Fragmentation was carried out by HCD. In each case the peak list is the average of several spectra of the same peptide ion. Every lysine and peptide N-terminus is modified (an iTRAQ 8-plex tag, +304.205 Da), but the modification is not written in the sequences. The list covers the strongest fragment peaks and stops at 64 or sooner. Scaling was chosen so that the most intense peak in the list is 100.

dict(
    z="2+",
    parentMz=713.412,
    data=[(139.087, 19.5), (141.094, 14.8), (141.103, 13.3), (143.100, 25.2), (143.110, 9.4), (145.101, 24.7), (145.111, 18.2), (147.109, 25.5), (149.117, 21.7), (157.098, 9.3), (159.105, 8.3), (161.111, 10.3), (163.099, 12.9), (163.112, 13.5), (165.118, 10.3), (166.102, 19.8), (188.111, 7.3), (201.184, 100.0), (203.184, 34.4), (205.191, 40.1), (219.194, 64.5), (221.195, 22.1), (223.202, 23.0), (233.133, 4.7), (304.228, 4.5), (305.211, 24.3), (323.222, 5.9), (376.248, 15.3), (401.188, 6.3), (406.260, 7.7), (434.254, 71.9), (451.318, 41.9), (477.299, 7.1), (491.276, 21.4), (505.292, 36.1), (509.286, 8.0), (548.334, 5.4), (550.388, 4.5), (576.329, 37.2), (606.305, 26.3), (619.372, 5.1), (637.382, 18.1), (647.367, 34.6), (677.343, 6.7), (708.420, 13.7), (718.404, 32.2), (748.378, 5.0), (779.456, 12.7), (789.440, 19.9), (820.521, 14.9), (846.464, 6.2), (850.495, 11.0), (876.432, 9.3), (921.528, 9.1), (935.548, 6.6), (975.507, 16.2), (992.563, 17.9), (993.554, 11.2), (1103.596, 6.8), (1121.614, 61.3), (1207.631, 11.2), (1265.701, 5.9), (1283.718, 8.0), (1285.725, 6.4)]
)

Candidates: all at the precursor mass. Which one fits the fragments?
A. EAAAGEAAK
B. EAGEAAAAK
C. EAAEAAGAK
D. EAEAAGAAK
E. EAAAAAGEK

Choice E (EAAAAAGEK). Series b and y, matched ions: 10 for A, 6 for B, 8 for C, 6 for D and 15 for E.

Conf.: 0.99
Fragment annotation:
ion	m/z
b1	434.254
y1	451.318
b3	576.329
b2	505.292
b4	647.367
b5	718.404
whole tag	305.211
b6	789.440
y3	637.382
y8	992.563
b8	975.507
y4	708.420
y5	779.456
y8 13C	993.554
y6	850.495
y7	921.528
a1	406.260
a2	477.299
b7	846.464
a3	548.334
y3-18	619.372